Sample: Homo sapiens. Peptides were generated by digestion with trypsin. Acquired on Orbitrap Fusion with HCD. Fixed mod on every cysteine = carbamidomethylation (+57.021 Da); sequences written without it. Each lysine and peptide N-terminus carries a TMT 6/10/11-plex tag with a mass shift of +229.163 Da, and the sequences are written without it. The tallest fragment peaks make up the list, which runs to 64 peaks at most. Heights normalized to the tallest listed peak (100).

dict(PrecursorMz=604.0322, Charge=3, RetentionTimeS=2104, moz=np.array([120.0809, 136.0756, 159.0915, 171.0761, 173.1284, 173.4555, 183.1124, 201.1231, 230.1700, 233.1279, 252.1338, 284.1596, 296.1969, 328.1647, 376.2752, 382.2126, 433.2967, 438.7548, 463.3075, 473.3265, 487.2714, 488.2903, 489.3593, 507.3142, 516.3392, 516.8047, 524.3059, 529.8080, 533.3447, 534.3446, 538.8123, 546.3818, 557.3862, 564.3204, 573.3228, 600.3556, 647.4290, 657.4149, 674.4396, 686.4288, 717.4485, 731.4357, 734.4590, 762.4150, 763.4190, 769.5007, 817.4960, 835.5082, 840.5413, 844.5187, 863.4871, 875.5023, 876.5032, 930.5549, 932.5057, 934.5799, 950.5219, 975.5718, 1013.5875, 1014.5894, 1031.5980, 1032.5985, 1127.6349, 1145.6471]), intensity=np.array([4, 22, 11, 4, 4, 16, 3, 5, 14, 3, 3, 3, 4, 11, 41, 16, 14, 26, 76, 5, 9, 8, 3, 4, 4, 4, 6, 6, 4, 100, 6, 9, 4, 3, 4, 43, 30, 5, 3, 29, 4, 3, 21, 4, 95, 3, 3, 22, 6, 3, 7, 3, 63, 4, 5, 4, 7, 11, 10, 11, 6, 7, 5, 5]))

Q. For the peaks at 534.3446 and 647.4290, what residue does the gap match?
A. That is a gap of 113.0844, so it matches leucine or isoleucine (L/I) (residue mass 113.0841).

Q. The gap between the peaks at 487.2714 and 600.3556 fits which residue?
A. Between the peaks lies a gap of 113.0842, matching leucine or isoleucine (L/I), for which the residue mass is 113.0841.

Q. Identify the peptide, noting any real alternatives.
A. {"DAAIYLVTSLASK": "secure, 99%"}

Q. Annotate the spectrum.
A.
mz,ion
136.0756,imm. Y
173.1284,int(VT-28)
183.1124,int(VT-18)
201.1231,int(VT)
230.1700,intact tag
376.2752,y1
463.3075,y2
487.2714,b3
516.3392,y3-18
534.3446,y3
600.3556,b4
647.4290,y4
734.4590,y5
763.4190,b5
817.4960,y6-18
835.5082,y6
876.5032,b6
934.5799,y7
975.5718,b7
1145.6471,b9-18

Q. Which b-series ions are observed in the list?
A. b3, b4, b5, b6 and b7.

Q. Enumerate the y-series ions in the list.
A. y1, y2, y3, y4, y5, y6 and y7.

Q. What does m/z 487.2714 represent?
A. Peak at m/z 487.2714, assigned b3: the first 3 residues (DAA), charge 1+.